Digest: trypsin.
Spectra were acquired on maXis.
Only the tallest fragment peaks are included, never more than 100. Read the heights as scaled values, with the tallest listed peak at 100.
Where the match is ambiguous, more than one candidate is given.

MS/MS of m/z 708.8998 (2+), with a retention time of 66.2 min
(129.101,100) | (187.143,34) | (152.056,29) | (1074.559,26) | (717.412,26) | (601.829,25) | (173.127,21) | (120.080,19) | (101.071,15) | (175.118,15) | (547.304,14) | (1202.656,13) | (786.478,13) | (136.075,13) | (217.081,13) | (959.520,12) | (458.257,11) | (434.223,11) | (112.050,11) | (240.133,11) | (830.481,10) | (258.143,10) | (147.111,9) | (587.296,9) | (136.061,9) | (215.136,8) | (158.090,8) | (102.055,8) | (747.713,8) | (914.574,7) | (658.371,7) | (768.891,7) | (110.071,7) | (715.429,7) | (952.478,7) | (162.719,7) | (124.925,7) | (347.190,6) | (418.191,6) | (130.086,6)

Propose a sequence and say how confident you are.
- TLKDEIAVLSAEK, probability 99%

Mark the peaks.
129.101: y1-H2O
187.143: a2
1074.559: y10
717.412: y7
601.829: y11²⁺
547.304: y5
1202.656: y11
458.257: b4
434.223: y4
258.143: y2-H2O
147.111: y1
587.296: b5
215.136: b2
102.055: Imm-E
658.371: y12²⁺
347.190: y3
130.086: y1-NH3